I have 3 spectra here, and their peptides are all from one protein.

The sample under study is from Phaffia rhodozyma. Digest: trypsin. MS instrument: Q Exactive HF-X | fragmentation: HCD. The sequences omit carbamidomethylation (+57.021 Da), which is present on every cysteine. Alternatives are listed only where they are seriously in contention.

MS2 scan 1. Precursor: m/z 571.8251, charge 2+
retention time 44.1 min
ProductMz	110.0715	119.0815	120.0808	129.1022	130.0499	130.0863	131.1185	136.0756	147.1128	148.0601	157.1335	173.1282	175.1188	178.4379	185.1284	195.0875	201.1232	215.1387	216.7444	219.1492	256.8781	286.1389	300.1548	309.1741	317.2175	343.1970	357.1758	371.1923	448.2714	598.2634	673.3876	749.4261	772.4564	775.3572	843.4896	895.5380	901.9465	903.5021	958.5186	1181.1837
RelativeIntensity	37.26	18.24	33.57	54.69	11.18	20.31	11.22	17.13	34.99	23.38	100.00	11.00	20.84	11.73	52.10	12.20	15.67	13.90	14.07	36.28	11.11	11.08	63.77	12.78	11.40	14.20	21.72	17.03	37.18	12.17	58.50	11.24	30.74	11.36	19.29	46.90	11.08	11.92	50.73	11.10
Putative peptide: ALDAVTPASVAK - high, 99%
Peaks accounted for: [(147.1128, "y1"), (317.2175, "y3"), (673.3876, "y7"), (772.4564, "y8"), (843.4896, "y9"), (958.5186, "y10"), (185.1284, "b2"), (300.1548, "b3"), (371.1923, "b4"), (129.1022, "y1-18"), (130.0863, "y1-17"), (201.1232, "y2-17"), (157.1335, "a2"), (343.1970, "a4"), (286.1389, "DAV internal"), (357.1758, "TPAS internal")]

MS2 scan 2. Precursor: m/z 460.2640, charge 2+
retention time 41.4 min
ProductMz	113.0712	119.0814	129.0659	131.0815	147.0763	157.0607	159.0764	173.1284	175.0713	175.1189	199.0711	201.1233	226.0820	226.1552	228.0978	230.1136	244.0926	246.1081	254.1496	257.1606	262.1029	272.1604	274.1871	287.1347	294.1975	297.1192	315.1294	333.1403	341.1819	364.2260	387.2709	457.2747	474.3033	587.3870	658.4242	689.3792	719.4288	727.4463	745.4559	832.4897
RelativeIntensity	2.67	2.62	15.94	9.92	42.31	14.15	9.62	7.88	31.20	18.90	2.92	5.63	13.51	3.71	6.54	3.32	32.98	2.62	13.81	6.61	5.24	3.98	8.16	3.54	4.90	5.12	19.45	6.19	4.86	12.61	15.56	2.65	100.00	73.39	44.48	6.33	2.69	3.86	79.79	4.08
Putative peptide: SSSALSIVR - high, 99%
Peaks accounted for: [(175.1189, "y1"), (274.1871, "y2"), (387.2709, "y3"), (474.3033, "y4"), (587.3870, "y5"), (294.1975, "y5^2+"), (658.4242, "y6"), (745.4559, "y7"), (832.4897, "y8"), (175.0713, "b2"), (262.1029, "b3"), (333.1403, "b4"), (257.1606, "y2-17"), (457.2747, "y4-17"), (727.4463, "y7-18"), (364.2260, "y7-18^2+"), (157.0607, "b2-18"), (244.0926, "b3-18"), (315.1294, "b4-18"), (147.0763, "a2"), (131.0815, "SA-28 internal"), (159.0764, "SA internal"), (173.1284, "LS-28 internal"), (201.1233, "LS internal"), (228.0978, "SSA-18 internal"), (246.1081, "SSA internal"), (254.1496, "SAL-18 internal"), (272.1604, "SAL internal")]

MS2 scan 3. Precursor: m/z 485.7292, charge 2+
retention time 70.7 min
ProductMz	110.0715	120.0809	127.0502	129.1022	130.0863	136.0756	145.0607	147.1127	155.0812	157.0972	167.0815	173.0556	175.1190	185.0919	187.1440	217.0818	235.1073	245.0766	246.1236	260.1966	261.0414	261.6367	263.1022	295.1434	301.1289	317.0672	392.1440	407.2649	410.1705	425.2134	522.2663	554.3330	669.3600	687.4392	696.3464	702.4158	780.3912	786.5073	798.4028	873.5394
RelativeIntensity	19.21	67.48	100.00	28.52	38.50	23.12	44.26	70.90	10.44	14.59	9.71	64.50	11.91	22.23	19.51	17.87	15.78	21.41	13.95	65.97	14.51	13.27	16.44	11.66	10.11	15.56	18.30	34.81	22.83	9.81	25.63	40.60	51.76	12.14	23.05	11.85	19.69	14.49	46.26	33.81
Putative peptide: GDEDFFLK - high, 99%
Peaks accounted for: [(147.1127, "y1"), (260.1966, "y2"), (407.2649, "y3"), (554.3330, "y4"), (669.3600, "y5"), (798.4028, "y6"), (173.0556, "b2"), (129.1022, "y1-18"), (130.0863, "y1-17"), (780.3912, "y6-18"), (145.0607, "a2"), (217.0818, "DE-28 internal"), (235.1073, "DF-28 internal"), (245.0766, "DE internal"), (263.1022, "DF internal"), (295.1434, "FF internal"), (392.1440, "EDF internal"), (410.1705, "DFF internal"), (120.0809, "immonium F")]

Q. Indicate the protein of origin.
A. Cytochrome b-c1 complex subunit 2, mitochondrial (A0A0F7SJD9).

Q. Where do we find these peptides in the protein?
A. SSSALSIVR (75-83), GDEDFFLK (110-117), ALDAVTPASVAK (406-417).

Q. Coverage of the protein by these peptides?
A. Coverage: 29 of 446 residues, 7%.